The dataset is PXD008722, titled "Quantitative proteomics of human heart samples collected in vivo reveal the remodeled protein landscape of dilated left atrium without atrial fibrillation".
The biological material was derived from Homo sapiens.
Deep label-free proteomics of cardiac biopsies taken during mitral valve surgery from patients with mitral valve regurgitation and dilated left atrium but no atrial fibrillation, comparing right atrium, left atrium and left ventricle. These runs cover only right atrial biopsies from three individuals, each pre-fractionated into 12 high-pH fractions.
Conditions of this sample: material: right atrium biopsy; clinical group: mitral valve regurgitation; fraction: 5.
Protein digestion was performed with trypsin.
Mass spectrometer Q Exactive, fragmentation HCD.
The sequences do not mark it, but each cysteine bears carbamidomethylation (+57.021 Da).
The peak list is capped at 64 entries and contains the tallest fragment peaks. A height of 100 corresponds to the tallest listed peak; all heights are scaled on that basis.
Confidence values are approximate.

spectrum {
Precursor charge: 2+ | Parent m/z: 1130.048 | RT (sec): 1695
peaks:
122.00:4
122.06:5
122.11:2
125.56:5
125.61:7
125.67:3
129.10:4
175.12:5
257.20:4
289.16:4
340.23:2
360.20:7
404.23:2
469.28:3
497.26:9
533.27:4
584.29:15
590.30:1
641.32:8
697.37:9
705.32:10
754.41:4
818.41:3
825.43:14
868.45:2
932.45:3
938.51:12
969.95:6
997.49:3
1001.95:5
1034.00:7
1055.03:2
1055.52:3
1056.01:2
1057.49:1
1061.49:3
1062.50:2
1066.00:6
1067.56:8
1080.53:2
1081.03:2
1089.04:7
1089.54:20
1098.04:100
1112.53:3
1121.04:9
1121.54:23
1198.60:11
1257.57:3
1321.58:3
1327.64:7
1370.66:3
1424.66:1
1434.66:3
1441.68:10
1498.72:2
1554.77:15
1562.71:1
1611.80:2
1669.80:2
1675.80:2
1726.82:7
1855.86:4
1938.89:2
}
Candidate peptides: {"KKM[Oxidation]EGDLNEMEIQLSHANR": "99%"}
PTMs: oxidation on M3 | Chemical formula: C92H155N29O33S2 | Monoisotopic mass: 2258.0784 Da | Bonds covered: 18 of 18 | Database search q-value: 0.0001
Ions assigned: 175.12: y1, 289.16: y2, 360.20: y3, 497.26: y4, 584.29: y5, 697.37: y6, 825.43: y7, 938.51: y8, 1067.56: y9, 1198.60: y10, 1327.64: y11, 1441.68: y12, 1554.77: y13, 1669.80: y14, 1726.82: y15, 1855.86: y16, 1001.95: y17^2, 1066.00: y18^2, 257.20: b2, 404.23: b3, 533.27: b4, 590.30: b5, 705.32: b6, 818.41: b7, 932.45: b8, 1061.49: b9, 1321.58: b11, 1434.66: b12, 1562.71: b13, 1675.80: b14, 1424.66: y12-NH3, 1938.89: y17-CH4SO, 969.95: y17-CH4SO^2, 1034.00: y18-CH4SO^2, 1057.49: y18-NH3^2, 340.23: b3-CH4SO, 469.28: b4-CH4SO, 641.32: b6-CH4SO, 754.41: b7-CH4SO, 868.45: b8-CH4SO, 997.49: b9-CH4SO, 1257.57: b11-CH4SO, 1370.66: b12-CH4SO, 1498.72: b13-CH4SO, 1611.80: b14-CH4SO, 1098.04: parent-CH4SO^2, 1121.04: parent-H2O^2, 1121.54: parent-NH3^2